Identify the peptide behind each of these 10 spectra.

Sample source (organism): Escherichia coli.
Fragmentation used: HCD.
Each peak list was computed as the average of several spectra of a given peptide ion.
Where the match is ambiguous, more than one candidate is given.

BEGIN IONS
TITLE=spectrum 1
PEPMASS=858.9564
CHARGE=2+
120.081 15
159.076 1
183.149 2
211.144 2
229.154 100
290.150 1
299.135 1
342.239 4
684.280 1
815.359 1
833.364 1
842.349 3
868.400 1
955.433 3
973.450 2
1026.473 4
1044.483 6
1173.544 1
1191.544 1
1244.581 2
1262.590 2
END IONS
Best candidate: SATGLDEDALAFALLPL, high
Theoretical neutral mass: 1715.8982 Da; Protein: Cytidine deaminase (cdd, P0ABF6); Location: 43-59; Organism: Escherichia coli
Identified fragments: y2+ at 229.154; imm. F at 120.081; b11+ at 1044.483; b11-H2O+ at 1026.473; y3+ at 342.239; b10-H2O+ at 955.433; b9-H2O+ at 842.349; b10+ at 973.450; b13+ at 1262.590; b13-H2O+ at 1244.581; y2-H2O+ at 211.144; b12+ at 1191.544; b12-H2O+ at 1173.544; b4-H2O+ at 299.135; internal AFA at 290.150; b2+ at 159.076

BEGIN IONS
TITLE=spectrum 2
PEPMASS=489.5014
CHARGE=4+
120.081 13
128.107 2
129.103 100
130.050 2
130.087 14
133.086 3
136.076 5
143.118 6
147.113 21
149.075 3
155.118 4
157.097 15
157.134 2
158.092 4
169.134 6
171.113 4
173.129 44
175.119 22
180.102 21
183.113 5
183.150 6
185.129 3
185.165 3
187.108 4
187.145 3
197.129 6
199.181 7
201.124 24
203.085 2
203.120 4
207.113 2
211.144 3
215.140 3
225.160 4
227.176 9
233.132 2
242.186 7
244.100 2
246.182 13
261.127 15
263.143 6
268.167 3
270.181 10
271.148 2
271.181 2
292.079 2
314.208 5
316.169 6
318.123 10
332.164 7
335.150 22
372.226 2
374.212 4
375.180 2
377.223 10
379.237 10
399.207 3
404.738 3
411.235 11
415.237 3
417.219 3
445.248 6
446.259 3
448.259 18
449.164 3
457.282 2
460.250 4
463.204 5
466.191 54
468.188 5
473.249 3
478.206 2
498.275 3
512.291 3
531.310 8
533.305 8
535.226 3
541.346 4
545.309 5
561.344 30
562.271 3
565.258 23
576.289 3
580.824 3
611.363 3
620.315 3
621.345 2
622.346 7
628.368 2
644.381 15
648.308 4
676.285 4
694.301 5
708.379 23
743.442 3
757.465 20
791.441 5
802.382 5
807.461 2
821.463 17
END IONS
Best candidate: SLLKPDHQGLATEVMC(cam)R, very high
Theoretical neutral mass: 1953.9765 Da
Identified fragments: y3+ at 466.191; a2+ at 173.129; b2+ at 201.124; y4+ at 565.258; y1+ at 175.119; y2+ at 335.150; y2-NH3+ at 318.123; b5++ at 270.181; b12-H2O++ at 622.346; b3+ at 314.208; b2-H2O+ at 183.113; b7+ at 791.441; b10++ at 545.309; y5+ at 694.301; y5-H2O+ at 676.285; y1-NH3+ at 158.092; b8++ at 460.250; internal PDHQGL at 648.308; y3-NH3+ at 449.164; internal PDHQG at 535.226; b11++ at 580.824; internal PDHQ at 478.206

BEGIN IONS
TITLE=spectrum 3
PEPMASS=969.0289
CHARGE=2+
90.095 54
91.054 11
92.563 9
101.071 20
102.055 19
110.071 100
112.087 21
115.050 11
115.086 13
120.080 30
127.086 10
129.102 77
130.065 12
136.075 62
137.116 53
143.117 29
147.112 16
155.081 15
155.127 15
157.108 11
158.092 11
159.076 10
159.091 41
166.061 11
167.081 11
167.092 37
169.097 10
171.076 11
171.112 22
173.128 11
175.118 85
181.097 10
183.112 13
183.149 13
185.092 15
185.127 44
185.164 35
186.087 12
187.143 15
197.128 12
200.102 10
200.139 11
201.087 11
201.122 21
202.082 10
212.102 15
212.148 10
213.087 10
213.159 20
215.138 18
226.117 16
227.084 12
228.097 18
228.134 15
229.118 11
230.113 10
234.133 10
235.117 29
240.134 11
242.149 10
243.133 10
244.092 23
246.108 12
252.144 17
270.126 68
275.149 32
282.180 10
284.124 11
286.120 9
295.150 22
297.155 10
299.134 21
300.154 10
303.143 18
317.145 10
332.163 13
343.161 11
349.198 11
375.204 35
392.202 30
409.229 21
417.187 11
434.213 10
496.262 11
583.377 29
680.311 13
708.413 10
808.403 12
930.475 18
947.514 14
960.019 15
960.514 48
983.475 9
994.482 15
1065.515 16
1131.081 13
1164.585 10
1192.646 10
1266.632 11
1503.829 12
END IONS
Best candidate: RYNPLTGQWILVSPHR, high
Theoretical neutral mass: 1936.0431 Da; Protein: Galactose-1-phosphate uridylyltransferase (galT, P09148); Location: 13-28; Organism: Escherichia coli
Identified fragments: imm. H at 110.071; y1+ at 175.118; imm. Y at 136.075; precursor-NH3++ at 960.514; imm. W at 159.091; y3-NH3+ at 392.202; y2-NH3+ at 295.150; y3+ at 409.229; imm. R-NH3 at 112.087; imm. Q at 101.071; b2-NH3+ at 303.143; b8+ at 930.475; precursor-H2O++ at 960.019; y13+ at 1503.829; y1-NH3+ at 158.092; y1-H2O+ at 157.108; y4+ at 496.262; b3-NH3+ at 417.187; b3+ at 434.213; y6+ at 708.413; y10+ at 1192.646

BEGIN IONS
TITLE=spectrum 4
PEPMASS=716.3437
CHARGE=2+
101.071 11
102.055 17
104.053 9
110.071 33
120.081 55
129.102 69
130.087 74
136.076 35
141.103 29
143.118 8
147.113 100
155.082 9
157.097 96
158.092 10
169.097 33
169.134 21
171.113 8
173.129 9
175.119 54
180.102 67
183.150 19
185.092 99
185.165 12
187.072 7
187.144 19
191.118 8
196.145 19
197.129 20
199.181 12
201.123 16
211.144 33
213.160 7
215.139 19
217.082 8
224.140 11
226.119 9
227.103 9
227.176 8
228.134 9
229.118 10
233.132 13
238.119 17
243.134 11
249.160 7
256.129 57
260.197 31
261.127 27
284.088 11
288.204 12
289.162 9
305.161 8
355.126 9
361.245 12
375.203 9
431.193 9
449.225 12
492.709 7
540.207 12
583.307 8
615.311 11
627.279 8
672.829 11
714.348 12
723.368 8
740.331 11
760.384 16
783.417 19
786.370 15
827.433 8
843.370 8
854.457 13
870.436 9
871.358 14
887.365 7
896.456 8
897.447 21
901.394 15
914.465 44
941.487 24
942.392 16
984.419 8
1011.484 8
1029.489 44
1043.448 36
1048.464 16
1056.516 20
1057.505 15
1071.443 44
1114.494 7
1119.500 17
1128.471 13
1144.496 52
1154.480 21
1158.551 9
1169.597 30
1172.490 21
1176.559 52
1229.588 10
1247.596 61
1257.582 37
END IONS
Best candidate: SPAFDSIMAETLK with a sodium ion in place of a proton (+21.982 Da) (unlocalised), very high
Protein: Periplasmic oligopeptide-binding protein OppA (oppA, P23843); Location: 469-481; Organism: Escherichia coli
Identified fragments: y1+ at 147.113; b2+ at 185.092; a2+ at 157.097; y1-NH3+ at 130.087; y1-H2O+ at 129.102; y11+ at 1247.596; b3+ at 256.129; imm. F at 120.081; y10+ at 1176.559; a11+ at 1144.496; y8+ at 914.465; y9+ at 1029.489; b10+ at 1071.443; a10+ at 1043.448; internal PA at 169.097; y2+ at 260.197; internal PA-CO at 141.103; b11-H2O+ at 1154.480; b11+ at 1172.490; internal TL-H2O at 197.129; internal TL at 215.139; internal TL-CO at 187.144; b3-H2O+ at 238.119; internal SI at 201.123; y8-NH3++ at 449.225; y3+ at 361.245; y6+ at 714.348; y12++ at 672.829; y11-H2O+ at 1229.588; imm. M at 104.053; internal SI-CO at 173.129; internal PAFD at 431.193; a3+ at 228.134; y10-H2O+ at 1158.551; y8-H2O+ at 896.456; y5+ at 583.307; y7+ at 827.433; y9-H2O+ at 1011.484

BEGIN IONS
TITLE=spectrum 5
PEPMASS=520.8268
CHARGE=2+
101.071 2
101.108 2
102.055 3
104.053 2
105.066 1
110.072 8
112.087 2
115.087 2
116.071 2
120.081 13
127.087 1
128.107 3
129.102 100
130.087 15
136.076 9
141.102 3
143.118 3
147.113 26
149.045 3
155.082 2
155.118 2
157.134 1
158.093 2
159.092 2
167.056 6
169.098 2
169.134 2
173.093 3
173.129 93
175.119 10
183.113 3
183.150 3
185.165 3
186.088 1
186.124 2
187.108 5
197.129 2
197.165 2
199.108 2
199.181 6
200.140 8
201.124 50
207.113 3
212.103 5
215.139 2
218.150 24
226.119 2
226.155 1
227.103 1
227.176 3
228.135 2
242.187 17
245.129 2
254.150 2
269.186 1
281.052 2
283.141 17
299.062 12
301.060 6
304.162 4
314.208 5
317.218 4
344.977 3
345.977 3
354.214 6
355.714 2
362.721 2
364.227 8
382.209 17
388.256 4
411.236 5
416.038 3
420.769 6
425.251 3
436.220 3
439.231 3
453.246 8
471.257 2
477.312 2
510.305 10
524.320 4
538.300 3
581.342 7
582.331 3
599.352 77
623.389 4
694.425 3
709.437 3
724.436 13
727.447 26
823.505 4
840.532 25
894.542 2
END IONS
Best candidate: SIIKPNAVAK, very high
Theoretical neutral mass: 1039.6390 Da; Protein: Nucleoside diphosphate kinase (ndk, P0A763); Location: 8-17; Organism: Escherichia coli
Identified fragments: y1-H2O+ at 129.102; a2+ at 173.129; y6+ at 599.352; b2+ at 201.124; y7+ at 727.447; y1+ at 147.113; y8+ at 840.532; y2+ at 218.150; internal PNA at 283.141; internal PNAV at 382.209; internal IK at 242.187; y1-NH3+ at 130.087; b7+ at 724.436; y7++ at 364.227; y2-H2O+ at 200.140; internal PNAVA at 453.246; internal II-CO at 199.181; y8++ at 420.769; internal KPNA at 411.236; internal PN at 212.103; b3+ at 314.208; b8+ at 823.505; y3+ at 317.218; y4+ at 388.256; internal II at 227.176; b2-H2O+ at 183.113; y6-NH3+ at 582.331; b9+ at 894.542; y7-NH3++ at 355.714; internal NA-CO at 158.093; imm. K at 101.108; b7++ at 362.721; y9++ at 477.312; internal KP at 226.155; internal NA at 186.088

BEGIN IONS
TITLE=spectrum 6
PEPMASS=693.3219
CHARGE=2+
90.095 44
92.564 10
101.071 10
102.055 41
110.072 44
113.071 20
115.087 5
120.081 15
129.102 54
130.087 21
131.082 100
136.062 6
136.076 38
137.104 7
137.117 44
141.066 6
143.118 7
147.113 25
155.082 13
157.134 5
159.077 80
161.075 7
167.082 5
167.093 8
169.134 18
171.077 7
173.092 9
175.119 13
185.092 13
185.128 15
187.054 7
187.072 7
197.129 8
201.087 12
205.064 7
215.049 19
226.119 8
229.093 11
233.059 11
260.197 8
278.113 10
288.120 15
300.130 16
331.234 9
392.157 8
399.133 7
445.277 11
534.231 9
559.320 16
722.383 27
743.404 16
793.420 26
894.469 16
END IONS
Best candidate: SAECTTAYNNALK, very high
Theoretical neutral mass: 1384.6293 Da; Protein: UPF0441 protein YgiB (ygiB, P0ADT2); Location: 61-73; Organism: Escherichia coli
Identified fragments: a2+ at 131.082; b2+ at 159.077; y1-H2O+ at 129.102; imm. E at 102.055; imm. Y at 136.076; y6+ at 722.383; y7+ at 793.420; y1+ at 147.113; y1-NH3+ at 130.087; internal EC-H2O at 215.049; internal NNA at 300.130; y5+ at 559.320; y8+ at 894.469; b3+ at 288.120; internal AL at 185.128; internal TA-H2O at 155.082; internal AE at 201.087; y4+ at 445.277; internal NN at 229.093; internal EC at 233.059; internal YN at 278.113; internal TA at 173.092; y3+ at 331.234; y2+ at 260.197; internal YNN at 392.157; internal CT at 205.064; internal CT-H2O at 187.054; b2-H2O+ at 141.066; internal AL-CO at 157.134

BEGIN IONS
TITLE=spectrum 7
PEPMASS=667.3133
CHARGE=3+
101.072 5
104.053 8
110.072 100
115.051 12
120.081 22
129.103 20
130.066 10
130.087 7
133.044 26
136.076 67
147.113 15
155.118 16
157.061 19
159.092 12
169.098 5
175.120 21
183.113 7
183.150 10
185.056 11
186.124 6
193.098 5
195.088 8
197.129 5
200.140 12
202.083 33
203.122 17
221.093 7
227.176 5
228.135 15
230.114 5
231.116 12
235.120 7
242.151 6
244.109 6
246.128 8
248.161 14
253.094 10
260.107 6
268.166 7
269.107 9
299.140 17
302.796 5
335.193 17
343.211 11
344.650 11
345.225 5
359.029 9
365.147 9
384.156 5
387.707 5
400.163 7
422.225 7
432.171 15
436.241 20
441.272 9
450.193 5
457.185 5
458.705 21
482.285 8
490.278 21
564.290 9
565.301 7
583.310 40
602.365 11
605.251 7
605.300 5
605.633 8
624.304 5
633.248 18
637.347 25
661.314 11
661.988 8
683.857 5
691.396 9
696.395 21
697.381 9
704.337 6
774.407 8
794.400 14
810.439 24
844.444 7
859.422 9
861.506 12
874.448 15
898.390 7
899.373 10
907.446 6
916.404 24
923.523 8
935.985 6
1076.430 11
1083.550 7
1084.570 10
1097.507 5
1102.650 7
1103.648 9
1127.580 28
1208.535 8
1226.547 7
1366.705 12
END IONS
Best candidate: SNYMHPSVC(cam)LN(deam)IFTSTK, high
Theoretical neutral mass: 1998.9179 Da
Identified fragments: imm. H at 110.072; imm. Y at 136.076; y5+ at 583.310; b2+ at 202.083; imm. C(cam) at 133.044; b8+ at 916.404; imm. F at 120.081; b8++ at 458.705; y6+ at 696.395; y1-H2O+ at 129.103; y4+ at 436.241; b5+ at 633.248; y3+ at 335.193; internal YMH at 432.171; y1+ at 147.113; y7-NH3+ at 794.400; y2+ at 248.161; y3-H2O++ at 159.092; b2-NH3+ at 185.056; precursor-H2O+++ at 661.314; b9+ at 1076.430; b8-NH3+ at 899.373; internal MH at 269.107; b3+ at 365.147; imm. M at 104.053; internal HP at 235.120; y1-NH3+ at 130.087; b8-H2O+ at 898.390; b7-H2O++ at 400.163; a5+ at 605.251; y5-H2O+ at 565.301; internal VC(cam) at 260.107; b8-NH3++ at 450.193

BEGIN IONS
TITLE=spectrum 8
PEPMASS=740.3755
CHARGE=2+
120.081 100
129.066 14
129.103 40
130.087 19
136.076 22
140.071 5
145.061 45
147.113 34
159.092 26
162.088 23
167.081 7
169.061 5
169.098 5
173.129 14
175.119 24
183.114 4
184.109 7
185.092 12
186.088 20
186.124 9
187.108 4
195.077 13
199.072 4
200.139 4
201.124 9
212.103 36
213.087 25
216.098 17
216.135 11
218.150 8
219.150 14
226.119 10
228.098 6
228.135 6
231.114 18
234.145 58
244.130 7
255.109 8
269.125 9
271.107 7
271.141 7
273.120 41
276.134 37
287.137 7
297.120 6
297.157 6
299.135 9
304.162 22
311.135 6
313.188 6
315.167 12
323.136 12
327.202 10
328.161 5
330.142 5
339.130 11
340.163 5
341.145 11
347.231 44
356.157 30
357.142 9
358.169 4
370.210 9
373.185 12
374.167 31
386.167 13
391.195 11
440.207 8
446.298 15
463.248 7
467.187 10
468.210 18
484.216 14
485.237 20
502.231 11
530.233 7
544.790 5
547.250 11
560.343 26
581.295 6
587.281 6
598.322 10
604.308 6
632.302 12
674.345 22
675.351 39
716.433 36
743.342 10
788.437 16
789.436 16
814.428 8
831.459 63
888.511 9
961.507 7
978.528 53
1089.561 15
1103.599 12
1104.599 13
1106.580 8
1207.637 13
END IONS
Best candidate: SGQTQFN(deam)GVNVLSK, very high
Theoretical neutral mass: 1478.7365 Da
Identified fragments: imm. F at 120.081; y8+ at 831.459; y2+ at 234.145; y9+ at 978.528; b2+ at 145.061; y3+ at 347.231; b3+ at 273.120; y1-H2O+ at 129.103; internal QF at 276.134; y7+ at 716.433; y1+ at 147.113; b4+ at 374.167; b4-H2O+ at 356.157; y5+ at 560.343; internal GQ at 186.088; y1-NH3+ at 130.087; y4+ at 446.298; y10-NH3+ at 1089.561; b5-H2O+ at 484.216; internal LS-CO at 173.129; y11+ at 1207.637; internal N(deam)GVN at 386.167; y2-H2O+ at 216.135; b5+ at 502.231; internal NVL at 327.202; internal LS at 201.124; internal GQT-H2O at 269.125; b4-NH3+ at 357.142; internal GVNV at 370.210; y8-NH3+ at 814.428; b3-H2O+ at 255.109; y10+ at 1106.580; y9-NH3+ at 961.507; internal GQT at 287.137; internal GVN at 271.141; internal VNV at 313.188; internal QTQ-H2O at 340.163; y10-H2O++ at 544.790; internal QTQ at 358.169; internal LS-H2O at 183.114

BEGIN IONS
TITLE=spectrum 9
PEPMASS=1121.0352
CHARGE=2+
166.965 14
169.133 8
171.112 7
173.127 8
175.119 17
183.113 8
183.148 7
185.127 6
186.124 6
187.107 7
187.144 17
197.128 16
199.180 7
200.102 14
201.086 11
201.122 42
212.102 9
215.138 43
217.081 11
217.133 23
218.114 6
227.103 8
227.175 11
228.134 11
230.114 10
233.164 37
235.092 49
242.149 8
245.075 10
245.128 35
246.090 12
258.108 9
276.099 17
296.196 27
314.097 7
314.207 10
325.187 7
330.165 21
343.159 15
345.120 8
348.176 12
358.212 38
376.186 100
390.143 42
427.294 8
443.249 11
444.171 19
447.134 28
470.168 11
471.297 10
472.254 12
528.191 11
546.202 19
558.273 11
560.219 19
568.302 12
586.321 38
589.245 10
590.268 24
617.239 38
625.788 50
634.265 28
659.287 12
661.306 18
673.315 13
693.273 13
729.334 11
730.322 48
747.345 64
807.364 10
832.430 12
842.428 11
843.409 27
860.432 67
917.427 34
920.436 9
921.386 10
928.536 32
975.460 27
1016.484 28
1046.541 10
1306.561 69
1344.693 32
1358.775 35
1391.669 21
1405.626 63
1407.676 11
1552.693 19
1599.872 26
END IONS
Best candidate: SGMNPFLLDSEDVFIDLLTD, very high
Theoretical neutral mass: 2240.0559 Da; Protein: Tryptophanase (tnaA, P0A853); Location: 34-53; Organism: Escherichia coli
Identified fragments: internal FID at 376.186; b12+ at 1306.561; b8+ at 860.432; b7+ at 747.345; b13+ at 1405.626; y2+ at 235.092; b7-NH3+ at 730.322; b4+ at 390.143; b6-NH3+ at 617.239; internal PFLLD at 586.321; internal PFL at 358.212; internal DSED at 447.134; b6+ at 634.265; b9+ at 975.460; b8-NH3+ at 843.409; y3-H2O+ at 330.165; b14+ at 1552.693; b3+ at 276.099; y3+ at 348.176; a8+ at 832.430; internal NPFL at 472.254; b8-H2O+ at 842.428; y5-H2O+ at 558.273; y4-H2O+ at 443.249; y2-H2O+ at 217.081; b7-H2O+ at 729.334; b5-NH3+ at 470.168; internal PFLL at 471.297

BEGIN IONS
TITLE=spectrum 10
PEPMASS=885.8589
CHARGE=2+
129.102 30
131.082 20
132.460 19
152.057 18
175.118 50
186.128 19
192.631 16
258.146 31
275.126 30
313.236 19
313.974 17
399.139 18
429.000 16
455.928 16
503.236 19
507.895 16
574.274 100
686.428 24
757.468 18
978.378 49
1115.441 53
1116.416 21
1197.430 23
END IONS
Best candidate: SAVTC(cam)HHC(cam)EDAPC(cam)AR, high
Theoretical neutral mass: 1769.7032 Da; Protein: Putative oxidoreductase AegA (aegA, P37127); Location: 52-66; Organism: Escherichia coli
Identified fragments: y5+ at 574.274; y9+ at 1115.441; y1+ at 175.118; y8+ at 978.378; b3+ at 258.146; internal HH at 275.126; b10+ at 1197.430; a2+ at 131.082; y4+ at 503.236; internal TC(cam)H at 399.139